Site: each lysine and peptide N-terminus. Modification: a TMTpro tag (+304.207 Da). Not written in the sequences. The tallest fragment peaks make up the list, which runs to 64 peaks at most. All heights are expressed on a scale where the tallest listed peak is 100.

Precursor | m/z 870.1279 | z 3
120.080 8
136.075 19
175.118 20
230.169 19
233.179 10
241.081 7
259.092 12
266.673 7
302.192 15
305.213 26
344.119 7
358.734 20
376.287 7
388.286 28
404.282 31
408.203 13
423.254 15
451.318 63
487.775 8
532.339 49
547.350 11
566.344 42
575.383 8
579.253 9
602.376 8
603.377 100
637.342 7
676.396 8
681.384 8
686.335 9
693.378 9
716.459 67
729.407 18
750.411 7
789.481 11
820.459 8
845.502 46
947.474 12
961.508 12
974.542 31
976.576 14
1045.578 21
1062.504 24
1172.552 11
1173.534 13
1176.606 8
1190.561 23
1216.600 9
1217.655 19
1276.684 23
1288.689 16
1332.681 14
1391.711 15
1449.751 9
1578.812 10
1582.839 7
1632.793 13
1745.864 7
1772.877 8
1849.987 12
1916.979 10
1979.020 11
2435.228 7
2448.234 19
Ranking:
* VSW[Trp->Kynurenin]RPPADDGGADILGYILER [toss-up, 40%]
Measured neutral mass: 2607.362 Da
Assignments: {"175.118": "y1", "750.411": "y6", "976.576": "y8", "1276.684": "y12", "1391.711": "y13", "404.282": "b1", "681.384": "b3", "1217.655": "b8", "1332.681": "b9", "1632.793": "b13", "1745.864": "b14", "820.459": "b4-NH3", "376.287": "a1", "136.075": "Imm-Y", "305.213": "whole tag"}

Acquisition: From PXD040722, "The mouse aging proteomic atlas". Biological source: Mus musculus. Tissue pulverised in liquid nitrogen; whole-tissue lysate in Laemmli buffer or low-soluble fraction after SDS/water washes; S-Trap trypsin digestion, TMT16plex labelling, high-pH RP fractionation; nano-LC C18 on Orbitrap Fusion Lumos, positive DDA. The sample: strain: C57BL/6J; genotype: wild type; mixed in run: ages 6, 15, 24 and 30 months. Digestion was done with trypsin. Instrument for these spectra: Orbitrap Fusion Lumos.